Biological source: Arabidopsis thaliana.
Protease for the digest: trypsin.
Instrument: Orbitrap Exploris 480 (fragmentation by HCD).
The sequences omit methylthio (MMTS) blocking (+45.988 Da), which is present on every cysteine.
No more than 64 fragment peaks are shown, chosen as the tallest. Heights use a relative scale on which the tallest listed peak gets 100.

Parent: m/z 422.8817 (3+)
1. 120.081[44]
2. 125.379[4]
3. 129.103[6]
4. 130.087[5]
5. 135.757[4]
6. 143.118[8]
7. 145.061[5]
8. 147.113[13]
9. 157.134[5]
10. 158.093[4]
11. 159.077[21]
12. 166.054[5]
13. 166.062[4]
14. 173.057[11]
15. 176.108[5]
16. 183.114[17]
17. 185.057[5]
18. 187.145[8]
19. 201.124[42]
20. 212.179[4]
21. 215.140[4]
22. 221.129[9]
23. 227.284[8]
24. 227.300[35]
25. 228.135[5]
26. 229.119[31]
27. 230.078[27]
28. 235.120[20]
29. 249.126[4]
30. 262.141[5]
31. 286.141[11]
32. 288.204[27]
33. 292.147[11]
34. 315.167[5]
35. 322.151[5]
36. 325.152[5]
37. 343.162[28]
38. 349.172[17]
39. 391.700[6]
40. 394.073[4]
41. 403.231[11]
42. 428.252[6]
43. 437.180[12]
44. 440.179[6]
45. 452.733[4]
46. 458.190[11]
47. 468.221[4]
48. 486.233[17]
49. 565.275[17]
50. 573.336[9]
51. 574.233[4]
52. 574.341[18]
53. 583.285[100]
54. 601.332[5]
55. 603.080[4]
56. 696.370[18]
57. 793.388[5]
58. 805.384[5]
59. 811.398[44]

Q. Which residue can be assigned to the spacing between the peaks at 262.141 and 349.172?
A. Peak-to-peak difference 87.031; matches serine (S), residue mass 87.032.

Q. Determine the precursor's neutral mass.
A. Take the m/z, subtract 1.00728, multiply what remains by 3, and you get 1265.623 Da.

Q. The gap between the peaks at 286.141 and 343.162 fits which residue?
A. They sit 57.021 apart, and that matches glycine (G) (residue mass 57.021).

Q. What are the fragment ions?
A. 147.113: y(1) +K, 262.141: y(2) +D, 349.172: y(3) +S, 486.233: y(4) +H, 583.285: y(5) +P, 292.147: y(5)(2+), 696.370: y(6) +I, 811.398: y(7) +D, 229.119: b(2) +LD, 286.141: b(3) +G, 343.162: b(4) +G, 129.103: y(1)-18, 130.087: y(1)-17, 468.221: y(4)-18, 565.275: y(5)-18, 793.388: y(7)-18, 325.152: b(4)-18, 201.124: a(2), 315.167: a(4), 145.061: int. DG-28, 173.057: int. DG, 228.135: int. GGL, 230.078: int. DGG, 235.120: int. PH, 322.151: int. PHS, 437.180: int. PHSD

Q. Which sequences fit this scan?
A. {"LDGGLDIPHSDK": 0.99}

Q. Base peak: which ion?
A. It is y(5) at m/z 583.285: the last 5 residues (PHSDK), charge 1+.

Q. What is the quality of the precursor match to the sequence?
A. Calculated m/z 422.8823 implies an error of -1.5 ppm.

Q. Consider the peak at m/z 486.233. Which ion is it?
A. The m/z 486.233 peak is y(4), meaning the last 4 residues (HSDK), charge 1+.